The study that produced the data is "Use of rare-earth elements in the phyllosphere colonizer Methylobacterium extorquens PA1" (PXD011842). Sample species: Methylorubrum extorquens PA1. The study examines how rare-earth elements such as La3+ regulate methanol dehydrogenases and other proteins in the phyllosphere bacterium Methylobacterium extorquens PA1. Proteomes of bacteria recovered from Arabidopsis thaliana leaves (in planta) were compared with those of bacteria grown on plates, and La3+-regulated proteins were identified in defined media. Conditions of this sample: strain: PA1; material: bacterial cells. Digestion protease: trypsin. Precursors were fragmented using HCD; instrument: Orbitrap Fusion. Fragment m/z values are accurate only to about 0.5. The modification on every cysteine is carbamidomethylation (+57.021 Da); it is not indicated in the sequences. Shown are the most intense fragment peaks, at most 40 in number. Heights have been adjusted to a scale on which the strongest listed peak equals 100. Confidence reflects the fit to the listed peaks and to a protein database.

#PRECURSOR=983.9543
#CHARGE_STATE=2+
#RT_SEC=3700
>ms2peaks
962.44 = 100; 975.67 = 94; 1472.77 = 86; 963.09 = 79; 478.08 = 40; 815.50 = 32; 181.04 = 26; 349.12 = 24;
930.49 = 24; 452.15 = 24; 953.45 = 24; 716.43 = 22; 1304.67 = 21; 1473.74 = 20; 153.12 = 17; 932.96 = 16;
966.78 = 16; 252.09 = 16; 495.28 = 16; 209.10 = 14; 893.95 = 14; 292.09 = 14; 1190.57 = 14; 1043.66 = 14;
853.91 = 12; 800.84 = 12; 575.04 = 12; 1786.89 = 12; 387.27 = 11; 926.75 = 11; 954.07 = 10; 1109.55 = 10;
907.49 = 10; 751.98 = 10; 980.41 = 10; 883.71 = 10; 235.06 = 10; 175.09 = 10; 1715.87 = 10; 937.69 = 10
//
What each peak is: y1 (175.09); y3 (387.27); y8 (716.43); y9 (815.50); y10 (930.49); y11 (1043.66); y12 (1190.57); y13 (1304.67); y15 (1472.77); y18 (1715.87); y19 (1786.89); y19 2+ (893.95); b1 (181.04); b2 (252.09); b5 (495.28); b9-NH3 (907.49); a1 (153.12); y15 13C (1473.74)
Best candidate: (+43.01)-HAGGEPANFLDVGGGASPDR [90%]
Modified residues: carbamylation on the N-terminus | Calculated monoisotopic mass: 1965.8929 Da | Precursor error: +0.6 ppm | Share of listed intensity explained: 40% | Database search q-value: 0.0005 | Organism: Methylorubrum extorquens | Measured neutral mass: 1965.894 Da | Order not fixed by the main ion series: G3-E5, P6-A7, G13-S17, P18-D19